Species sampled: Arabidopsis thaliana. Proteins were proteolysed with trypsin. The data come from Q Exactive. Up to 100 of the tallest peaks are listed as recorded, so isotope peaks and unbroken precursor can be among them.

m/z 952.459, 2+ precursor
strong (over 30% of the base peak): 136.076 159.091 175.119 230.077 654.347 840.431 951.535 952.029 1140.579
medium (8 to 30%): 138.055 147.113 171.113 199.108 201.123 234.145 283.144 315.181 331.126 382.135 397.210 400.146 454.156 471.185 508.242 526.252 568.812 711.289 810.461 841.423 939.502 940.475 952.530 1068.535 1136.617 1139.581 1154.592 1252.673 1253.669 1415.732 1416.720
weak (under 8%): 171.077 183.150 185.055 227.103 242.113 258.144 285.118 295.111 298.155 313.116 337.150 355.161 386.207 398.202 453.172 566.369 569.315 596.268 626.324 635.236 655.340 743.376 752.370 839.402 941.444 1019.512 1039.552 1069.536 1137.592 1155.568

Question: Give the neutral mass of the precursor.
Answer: Applying (m/z − 1.00728) × 2 yields 1902.903 Da.

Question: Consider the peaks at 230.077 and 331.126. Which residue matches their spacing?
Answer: Subtraction gives 101.049, which matches the residue mass of threonine (T) (101.048).

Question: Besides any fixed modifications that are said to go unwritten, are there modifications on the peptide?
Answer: No modifications to list.

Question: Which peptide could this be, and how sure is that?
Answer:
1. DNTSAYLAEVWKEYSK (confident)

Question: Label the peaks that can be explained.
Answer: y1 147.113, y2 234.145, y3 397.210, y4 526.252, y5 654.347, y6 840.431, y7 939.502, y8 1068.535, y9 1139.581, y10 1252.673, y11 1415.732, b2 230.077, b3 331.126, y4-H2O 508.242, b3-H2O 313.116, b4-H2O 400.146, b5-H2O 471.185, b6-NH3 635.236, int. KE 258.144, int. WK 315.181, imm(Y) 136.076, imm(W) 159.091, y8 isotope 1069.536, y9 isotope 1140.579, y10 isotope 1253.669

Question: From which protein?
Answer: Probable 3-beta-hydroxysteroid-Delta(8),Delta(7)-isomerase (At1g20050, O48962), residues 85 to 100 (not unique: other genes encoding it, 2).